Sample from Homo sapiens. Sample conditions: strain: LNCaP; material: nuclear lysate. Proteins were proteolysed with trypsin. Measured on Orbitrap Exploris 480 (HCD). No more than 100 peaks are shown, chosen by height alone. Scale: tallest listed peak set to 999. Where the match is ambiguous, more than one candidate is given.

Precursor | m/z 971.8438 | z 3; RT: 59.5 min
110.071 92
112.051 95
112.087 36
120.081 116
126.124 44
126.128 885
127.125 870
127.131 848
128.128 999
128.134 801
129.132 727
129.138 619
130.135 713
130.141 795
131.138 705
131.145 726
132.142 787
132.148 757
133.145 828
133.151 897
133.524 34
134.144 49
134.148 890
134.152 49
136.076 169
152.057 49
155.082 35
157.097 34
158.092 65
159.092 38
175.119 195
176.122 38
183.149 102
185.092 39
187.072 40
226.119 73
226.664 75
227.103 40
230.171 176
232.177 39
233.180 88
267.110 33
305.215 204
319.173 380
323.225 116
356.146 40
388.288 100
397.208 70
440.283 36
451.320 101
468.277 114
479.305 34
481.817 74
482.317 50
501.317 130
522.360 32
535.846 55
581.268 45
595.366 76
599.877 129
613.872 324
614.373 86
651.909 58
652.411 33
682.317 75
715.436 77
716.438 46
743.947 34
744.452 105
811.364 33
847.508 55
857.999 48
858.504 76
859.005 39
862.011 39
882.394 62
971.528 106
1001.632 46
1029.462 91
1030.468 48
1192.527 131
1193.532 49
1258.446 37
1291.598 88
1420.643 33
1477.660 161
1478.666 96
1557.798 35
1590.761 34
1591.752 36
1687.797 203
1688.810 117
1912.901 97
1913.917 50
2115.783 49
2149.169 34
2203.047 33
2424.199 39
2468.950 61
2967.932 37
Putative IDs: {"(tmtpro)-YK(tmtpro)TPQPIGEVYFAETFDSGR": 0.99}
Modifications: a TMTpro tag on the N-terminus and a TMTpro tag on K2
Formula: C122[13C]14H203N27[15N]4O39
Precursor error: -3.8 ppm
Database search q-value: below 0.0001
Species: Homo sapiens
Observed mass: 2912.510 Da
Explained peaks: [(175.119, "y1"), (319.173, "y3"), (581.268, "y5"), (682.317, "y6"), (811.364, "y7"), (882.394, "y8"), (1029.462, "y9"), (1192.527, "y10"), (1291.598, "y11"), (1420.643, "y12"), (1477.660, "y13"), (1590.761, "y14"), (1687.797, "y15"), (1912.901, "y17"), (468.277, "b1"), (1001.632, "b3"), (501.317, "b3^2+"), (613.872, "b5^2+"), (158.092, "y1-NH3"), (440.283, "a1"), (187.072, "GE internal"), (226.119, "PQ internal"), (397.208, "PIGE internal"), (112.087, "immonium R-NH3"), (120.081, "immonium F"), (136.076, "immonium Y"), (305.215, "whole tag"), (126.124, "tag reporter"), (126.128, "tag reporter"), (127.125, "tag reporter"), (127.131, "tag reporter"), (128.128, "tag reporter"), (128.134, "tag reporter"), (129.132, "tag reporter"), (129.138, "tag reporter"), (130.135, "tag reporter"), (130.141, "tag reporter"), (131.138, "tag reporter"), (131.145, "tag reporter"), (132.142, "tag reporter"), (132.148, "tag reporter"), (133.145, "tag reporter"), (133.151, "tag reporter"), (134.144, "tag reporter"), (134.148, "tag reporter"), (134.152, "tag reporter"), (176.122, "y1 isotope"), (614.373, "b5^2+ isotope"), (1030.468, "y9 isotope"), (1193.532, "y10 isotope"), (1478.666, "y13 isotope"), (1591.752, "y14 isotope"), (1688.810, "y15 isotope"), (1913.917, "y17 isotope")]